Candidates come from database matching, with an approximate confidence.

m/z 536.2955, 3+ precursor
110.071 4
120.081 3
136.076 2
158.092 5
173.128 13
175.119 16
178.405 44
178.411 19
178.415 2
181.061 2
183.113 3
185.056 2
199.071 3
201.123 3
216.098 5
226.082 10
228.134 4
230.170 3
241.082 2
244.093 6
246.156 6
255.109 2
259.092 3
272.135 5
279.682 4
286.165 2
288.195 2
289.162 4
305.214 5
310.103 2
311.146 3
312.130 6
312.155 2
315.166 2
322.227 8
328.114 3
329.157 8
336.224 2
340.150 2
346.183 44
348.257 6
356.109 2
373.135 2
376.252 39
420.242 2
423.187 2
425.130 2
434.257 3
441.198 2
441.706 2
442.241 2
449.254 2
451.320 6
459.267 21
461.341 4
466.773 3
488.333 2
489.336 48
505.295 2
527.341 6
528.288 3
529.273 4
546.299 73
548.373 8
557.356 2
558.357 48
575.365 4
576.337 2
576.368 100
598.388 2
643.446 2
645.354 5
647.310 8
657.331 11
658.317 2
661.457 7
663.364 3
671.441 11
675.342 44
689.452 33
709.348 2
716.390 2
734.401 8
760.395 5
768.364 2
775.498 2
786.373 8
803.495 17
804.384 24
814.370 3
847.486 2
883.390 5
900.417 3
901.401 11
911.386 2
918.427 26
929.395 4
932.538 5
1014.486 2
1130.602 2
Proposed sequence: [+304.2071]-ALSLNEESLGNR (secure)
PTMs: a TMTpro tag on the N-terminus
Chemical formula: C61[13C]7H116N18[15N]2O24
Calculated monoisotopic mass: 1605.8647 Da
Error: -0.0 ppm
Intensity explained: 76%
Bond coverage: 11 of 11
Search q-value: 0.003
Species: Homo sapiens
Order taken from the database: none
Marked peaks: 576.368 (b(3)) | 546.299 (y(5)) | 558.357 (b(3)-H2O) | 489.336 (b(2)) | 346.183 (y(3)) | 675.342 (y(6)) | 376.252 (b(1)) | 689.452 (b(4)) | 918.427 (y(8)) | 804.384 (y(7)) | 459.267 (y(4)) | 803.495 (b(5)) | 175.119 (y(1)) | 173.128 (int(LS-CO)) | 657.331 (y(6)-H2O) | 671.441 (b(4)-H2O) | 901.401 (y(8)-NH3) | 226.082 (int(NE-H2O)) | 786.373 (y(7)-H2O) | 329.157 (y(3)-NH3) | 548.373 (a(3)) | 661.457 (a(4)) | 244.093 (int(NE)) | 348.257 (a(1)) | 305.214 (whole tag) | 216.098 (int(NE-CO)) | 932.538 (b(6)) | 272.135 (y(2)-NH3) | 158.092 (y(1)-NH3) | 529.273 (y(5)-NH3) | 461.341 (a(2)) | 289.162 (y(2)) | 228.134 (int(LN)) | 528.288 (y(5)-H2O) | 900.417 (y(8)-H2O) | 259.092 (int(EE)) | 183.113 (int(LS-H2O)) | 201.123 (int(LS)) | 241.082 (int(EE-H2O)) | 1130.602 (b(8)-H2O) | 442.241 (y(4)-NH3) | 1014.486 (y(9)-NH3) | 373.135 (int(NEE)) | 315.166 (int(SLN)) | 775.498 (a(5)) | 658.317 (y(6)-NH3)

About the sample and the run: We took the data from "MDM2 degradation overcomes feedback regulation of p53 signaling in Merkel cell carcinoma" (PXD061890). Sample origin: Homo sapiens. The sample was digested using trypsin. Which instrument and fragmentation? Orbitrap Fusion Lumos and HCD.